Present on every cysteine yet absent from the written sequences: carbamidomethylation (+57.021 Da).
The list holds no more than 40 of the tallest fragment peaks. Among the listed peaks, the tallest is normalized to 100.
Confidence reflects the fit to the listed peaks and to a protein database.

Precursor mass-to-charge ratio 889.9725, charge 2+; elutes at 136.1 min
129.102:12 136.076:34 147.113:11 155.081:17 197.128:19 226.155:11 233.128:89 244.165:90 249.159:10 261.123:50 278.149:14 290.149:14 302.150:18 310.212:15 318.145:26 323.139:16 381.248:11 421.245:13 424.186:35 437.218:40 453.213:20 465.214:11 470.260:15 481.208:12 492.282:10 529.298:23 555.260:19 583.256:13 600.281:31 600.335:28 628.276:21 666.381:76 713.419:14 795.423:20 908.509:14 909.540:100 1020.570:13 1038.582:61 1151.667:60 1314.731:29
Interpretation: FGPYYIEPVIAGLDPK - 99%
Chemical formula: C87H127N17O23 | Error: +0.8 ppm | Matched intensity: 78% | Bond coverage: 10 of 15 | Source protein: Proteasome subunit beta (psmb3, A0A8C4F1V1) | Species: Dicentrarchus labrax | Observed mass: 1777.930 Da | Residues the ladder does not order: F1-P3, P8-V9, G12-D14
Interpreted peaks: 129.102: y1-H2O | 136.076: immonium Y | 147.113: y1 | 155.081: int(GP) | 197.128: int(PV) | 226.155: y2-H2O | 233.128: int(PY-CO) | 244.165: y2 | 261.123: int(PY) | 302.150: b3 | 310.212: int(PVI) | 318.145: int(GPY) | 381.248: int(PVIA) | 424.186: int(PYY) | 437.218: a4 | 465.214: b4 | 481.208: int(GPYY) | 529.298: y5 | 600.281: a5 | 600.335: y6 | 628.276: b5 | 713.419: y7 | 909.540: y9 | 1020.570: y10-H2O | 1038.582: y10 | 1151.667: y11 | 1314.731: y12

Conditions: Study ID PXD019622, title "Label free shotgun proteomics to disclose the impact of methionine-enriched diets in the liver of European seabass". Material from Dicentrarchus labrax was analysed. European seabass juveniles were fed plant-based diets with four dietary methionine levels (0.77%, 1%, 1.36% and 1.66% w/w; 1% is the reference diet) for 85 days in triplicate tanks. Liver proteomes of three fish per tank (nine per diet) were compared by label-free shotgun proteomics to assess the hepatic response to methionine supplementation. Sample conditions: material: liver; time: 85 days of feeding. Peptides were generated by digestion with trypsin. The data come from Q Exactive.